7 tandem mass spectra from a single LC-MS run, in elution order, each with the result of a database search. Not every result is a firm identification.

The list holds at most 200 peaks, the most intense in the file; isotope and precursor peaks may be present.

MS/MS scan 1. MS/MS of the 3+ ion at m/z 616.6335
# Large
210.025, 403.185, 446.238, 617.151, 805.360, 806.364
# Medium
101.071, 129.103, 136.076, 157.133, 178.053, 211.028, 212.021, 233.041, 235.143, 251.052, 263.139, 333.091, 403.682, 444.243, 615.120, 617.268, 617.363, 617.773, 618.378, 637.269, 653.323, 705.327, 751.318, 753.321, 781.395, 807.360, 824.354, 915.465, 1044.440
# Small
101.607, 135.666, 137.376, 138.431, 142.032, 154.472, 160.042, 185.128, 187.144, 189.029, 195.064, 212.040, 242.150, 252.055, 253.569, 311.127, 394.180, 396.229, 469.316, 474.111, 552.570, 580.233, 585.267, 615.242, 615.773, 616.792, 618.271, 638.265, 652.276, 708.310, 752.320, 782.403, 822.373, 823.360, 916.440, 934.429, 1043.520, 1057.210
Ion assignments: 805.36 (y7) | 806.36 (y7 iso1) | 403.19 (y7^2) | 637.27 (y5) | 136.08 (immonium Y) | 915.47 (b8) | 807.36 (y7 iso2) | 235.14 (a2) | 101.07 (immonium Q) | 263.14 (b2) | 705.33 (b6) | 394.18 (y7-H2O^2) | 1043.52 (b9) | 708.31 (y6)
Top hit: VYKPC[Carbamidomethyl]GPIQPATC[Carbamidomethyl]NSR [90%]

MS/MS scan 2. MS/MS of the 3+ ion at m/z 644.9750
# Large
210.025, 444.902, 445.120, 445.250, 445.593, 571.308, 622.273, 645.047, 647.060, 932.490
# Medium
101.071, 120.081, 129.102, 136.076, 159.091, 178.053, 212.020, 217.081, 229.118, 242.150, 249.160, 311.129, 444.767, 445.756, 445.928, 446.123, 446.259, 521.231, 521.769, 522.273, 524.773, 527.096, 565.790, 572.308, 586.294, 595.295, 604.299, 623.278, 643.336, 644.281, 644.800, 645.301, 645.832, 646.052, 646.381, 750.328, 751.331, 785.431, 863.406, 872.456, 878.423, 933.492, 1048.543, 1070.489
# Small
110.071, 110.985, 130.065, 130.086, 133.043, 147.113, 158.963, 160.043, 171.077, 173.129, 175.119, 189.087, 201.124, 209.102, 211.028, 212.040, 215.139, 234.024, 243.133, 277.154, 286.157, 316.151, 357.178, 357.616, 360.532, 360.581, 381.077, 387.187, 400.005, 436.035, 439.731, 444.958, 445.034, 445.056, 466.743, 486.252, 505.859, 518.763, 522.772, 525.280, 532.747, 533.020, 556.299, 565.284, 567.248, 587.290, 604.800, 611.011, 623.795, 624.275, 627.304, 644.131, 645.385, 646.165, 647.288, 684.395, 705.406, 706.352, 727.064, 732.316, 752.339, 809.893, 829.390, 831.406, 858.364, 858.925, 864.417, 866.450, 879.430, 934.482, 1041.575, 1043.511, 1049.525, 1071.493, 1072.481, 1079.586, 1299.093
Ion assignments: 622.27 (y4) | 159.09 (immonium W) | 101.07 (immonium Q) | 1070.49 (b10) | 750.33 (y5) | 217.08 (b2) | 623.28 (y4 iso1) | 521.23 (y3) | 863.41 (y6) | 751.33 (y5 iso1) | 1071.49 (b10 iso1) | 387.19 (b4) | 316.15 (b3) | 175.12 (y1) | 858.93 (y14^2) | 732.32 (y5-H2O) | 486.25 (b5) | 752.34 (y5 iso2) | 1072.48 (y8-NH3) | 189.09 (a2) | 133.04 (immonium C(cam))
Top hit: TDVAVKDDPELQTWC[Carbamidomethyl]R [90%]

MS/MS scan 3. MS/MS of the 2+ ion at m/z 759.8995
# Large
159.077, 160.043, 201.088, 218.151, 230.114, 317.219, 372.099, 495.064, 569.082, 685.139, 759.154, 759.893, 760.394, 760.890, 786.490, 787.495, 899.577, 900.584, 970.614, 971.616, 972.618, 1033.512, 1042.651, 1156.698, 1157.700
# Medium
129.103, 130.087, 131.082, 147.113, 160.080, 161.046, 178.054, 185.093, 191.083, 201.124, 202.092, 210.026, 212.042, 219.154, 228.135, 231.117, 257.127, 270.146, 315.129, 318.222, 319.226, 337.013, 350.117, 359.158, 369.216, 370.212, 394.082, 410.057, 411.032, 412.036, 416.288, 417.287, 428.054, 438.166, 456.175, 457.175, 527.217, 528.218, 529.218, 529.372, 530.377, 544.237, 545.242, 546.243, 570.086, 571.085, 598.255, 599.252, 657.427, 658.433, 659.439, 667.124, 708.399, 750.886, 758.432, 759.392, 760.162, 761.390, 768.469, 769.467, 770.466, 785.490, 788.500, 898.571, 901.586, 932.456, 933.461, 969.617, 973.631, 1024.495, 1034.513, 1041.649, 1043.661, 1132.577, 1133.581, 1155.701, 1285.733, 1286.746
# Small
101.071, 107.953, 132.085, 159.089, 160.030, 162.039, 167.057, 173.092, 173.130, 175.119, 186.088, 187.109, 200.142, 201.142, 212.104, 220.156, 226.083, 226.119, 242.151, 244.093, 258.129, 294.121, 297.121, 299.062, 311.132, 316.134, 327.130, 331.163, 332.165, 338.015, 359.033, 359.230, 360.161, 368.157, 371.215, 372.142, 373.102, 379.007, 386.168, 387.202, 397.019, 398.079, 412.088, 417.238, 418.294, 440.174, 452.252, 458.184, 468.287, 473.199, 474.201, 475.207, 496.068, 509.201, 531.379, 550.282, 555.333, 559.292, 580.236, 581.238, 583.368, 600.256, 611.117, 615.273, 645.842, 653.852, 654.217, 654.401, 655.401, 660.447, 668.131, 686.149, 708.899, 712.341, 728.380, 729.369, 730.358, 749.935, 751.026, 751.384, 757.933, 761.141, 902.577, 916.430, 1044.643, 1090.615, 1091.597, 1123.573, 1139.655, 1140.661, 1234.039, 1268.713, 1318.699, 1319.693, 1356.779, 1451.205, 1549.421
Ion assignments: 1033.51 (y9) | 932.46 (y8) | 1034.51 (y9 iso1) | 270.15 (b3-H2O) | 1132.58 (y10) | 933.46 (y8 iso1) | 369.22 (b4-H2O) | 1133.58 (y10 iso1) | 201.12 (b2) | 750.89 (parent-H2O^2) | 751.38 (parent-H2O^2 iso1) | 387.20 (y3) | 728.38 (y6) | 175.12 (y1) | 1318.70 (y12) | 468.29 (b5-H2O) | 1319.69 (y12 iso1) | 173.13 (a2)
Top hit: VTSVVTGFNNLPDR [90%]

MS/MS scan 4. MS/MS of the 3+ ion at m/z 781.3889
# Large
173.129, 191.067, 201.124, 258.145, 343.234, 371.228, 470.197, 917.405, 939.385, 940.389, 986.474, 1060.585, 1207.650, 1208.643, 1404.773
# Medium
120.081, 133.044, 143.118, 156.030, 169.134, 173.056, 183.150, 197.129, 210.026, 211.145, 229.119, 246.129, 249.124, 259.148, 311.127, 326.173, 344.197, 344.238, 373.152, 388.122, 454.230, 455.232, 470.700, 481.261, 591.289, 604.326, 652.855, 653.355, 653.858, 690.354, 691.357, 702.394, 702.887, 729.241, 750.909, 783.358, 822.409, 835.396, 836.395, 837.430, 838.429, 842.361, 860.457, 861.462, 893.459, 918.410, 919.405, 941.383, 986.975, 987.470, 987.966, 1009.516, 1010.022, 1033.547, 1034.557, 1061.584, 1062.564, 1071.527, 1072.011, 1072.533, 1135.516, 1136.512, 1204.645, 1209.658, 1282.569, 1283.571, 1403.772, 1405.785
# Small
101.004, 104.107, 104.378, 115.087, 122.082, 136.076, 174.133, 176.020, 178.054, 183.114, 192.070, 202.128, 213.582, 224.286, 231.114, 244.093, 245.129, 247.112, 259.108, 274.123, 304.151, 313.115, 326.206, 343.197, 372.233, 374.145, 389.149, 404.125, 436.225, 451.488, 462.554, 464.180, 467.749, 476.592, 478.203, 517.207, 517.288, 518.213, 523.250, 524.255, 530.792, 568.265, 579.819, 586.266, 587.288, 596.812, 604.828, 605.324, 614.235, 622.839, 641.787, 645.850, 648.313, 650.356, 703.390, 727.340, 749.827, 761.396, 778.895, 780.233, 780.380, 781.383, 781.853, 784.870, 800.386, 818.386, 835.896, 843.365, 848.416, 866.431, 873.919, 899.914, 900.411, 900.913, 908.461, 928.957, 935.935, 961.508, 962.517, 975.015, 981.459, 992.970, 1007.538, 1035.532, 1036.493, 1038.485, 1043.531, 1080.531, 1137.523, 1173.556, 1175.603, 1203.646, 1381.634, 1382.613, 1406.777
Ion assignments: 1207.65 (y10) | 1060.59 (y9) | 1135.52 (b11) | 120.08 (immonium F) | 1061.58 (y9 iso1) | 1136.51 (b11 iso1) | 1282.57 (b12) | 1283.57 (b12 iso1) | 591.29 (y5) | 604.33 (y10^2) | 481.26 (y8^2) | 530.79 (y9^2) | 961.51 (y8) | 604.83 (y10^2 iso1) | 641.79 (b12^2) | 1137.52 (b11 iso2) | 1381.63 (b13) | 781.38 (parent^3) | 848.42 (y7) | 962.52 (y8 iso1) | 1043.53 (y9-NH3) | 605.32 (y10^2 iso2) | 568.27 (b11^2)
Top hit: GKSDEAPPEHSFVLKEPEMSK [80%]

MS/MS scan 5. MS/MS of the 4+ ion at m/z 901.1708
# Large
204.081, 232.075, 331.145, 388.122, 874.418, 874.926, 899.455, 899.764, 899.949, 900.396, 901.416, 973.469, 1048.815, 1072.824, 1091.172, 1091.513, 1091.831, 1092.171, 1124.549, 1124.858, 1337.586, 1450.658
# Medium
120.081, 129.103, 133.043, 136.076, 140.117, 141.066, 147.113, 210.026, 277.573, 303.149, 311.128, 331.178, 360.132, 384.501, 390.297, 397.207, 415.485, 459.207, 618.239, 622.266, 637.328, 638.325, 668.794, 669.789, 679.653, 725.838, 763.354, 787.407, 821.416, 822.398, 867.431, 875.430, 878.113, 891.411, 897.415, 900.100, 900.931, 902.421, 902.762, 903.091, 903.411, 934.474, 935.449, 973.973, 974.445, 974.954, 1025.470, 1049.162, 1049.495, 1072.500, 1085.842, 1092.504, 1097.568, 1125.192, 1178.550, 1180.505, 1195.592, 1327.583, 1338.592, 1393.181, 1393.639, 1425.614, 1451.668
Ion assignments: 232.08 (b2) | 1091.51 (y27^3 iso1) | 331.15 (b3) | 204.08 (a2) | 874.93 (y14^2 iso1) | 973.47 (y16^2) | 1337.59 (y10) | 874.42 (y14^2) | 1450.66 (y11) | 1091.17 (y27^3) | 875.43 (y14^2 iso2) | 973.97 (y16^2 iso1) | 1338.59 (y10 iso1) | 360.13 (internal AC[Carbamidomethyl]Q) | 934.47 (y7) | 1451.67 (y11 iso1) | 120.08 (immonium F) | 133.04 (a1) | 397.21 (y3) | 147.11 (y1) | 136.08 (immonium Y) | 725.84 (y11^2) | 129.10 (y1-H2O) | 303.15 (a3) | 459.21 (b5)
Top hit: C[Carbamidomethyl]AVGAAC[Carbamidomethyl]QPFHFYFPTPTVLC[Carbamidomethyl]NEIWTHSYK [90%]

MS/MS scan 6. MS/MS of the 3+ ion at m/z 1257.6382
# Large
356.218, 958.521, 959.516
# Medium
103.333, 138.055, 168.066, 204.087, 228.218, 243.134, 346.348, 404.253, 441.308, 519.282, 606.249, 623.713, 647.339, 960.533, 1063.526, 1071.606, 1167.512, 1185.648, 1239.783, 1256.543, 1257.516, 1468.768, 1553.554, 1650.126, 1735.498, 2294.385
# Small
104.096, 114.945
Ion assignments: 958.52 (y9) | 356.22 (b3) | 1468.77 (y13) | 647.34 (y6) | 519.28 (y5) | 243.13 (b2) | 1071.61 (y10) | 404.25 (y4) | 1185.65 (y11)
Top hit: IELLPSYSTATLIDEPTEVDDPWNLPTLQDSGIK [90%]

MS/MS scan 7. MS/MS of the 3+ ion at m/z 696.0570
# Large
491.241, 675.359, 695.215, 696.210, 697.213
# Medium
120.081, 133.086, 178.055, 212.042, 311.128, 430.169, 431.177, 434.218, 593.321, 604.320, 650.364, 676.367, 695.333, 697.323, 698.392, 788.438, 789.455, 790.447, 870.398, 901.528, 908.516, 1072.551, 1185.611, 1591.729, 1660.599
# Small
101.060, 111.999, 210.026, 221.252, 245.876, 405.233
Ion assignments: 491.24 (y4) | 675.36 (y6) | 788.44 (y7) | 604.32 (y5) | 901.53 (y8) | 434.22 (y3) | 676.37 (y6 iso1) | 1072.55 (b11)
Top hit: LSDVSSGELALIILALGVC[Carbamidomethyl]R [90%]

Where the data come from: Sample origin: Homo sapiens. Experimental condition: material: tracheal aspirate; clinical group: intubated premature infant with lung injury. Digestion was done with trypsin. Fragment spectra were generated by HCD and measured on Q Exactive.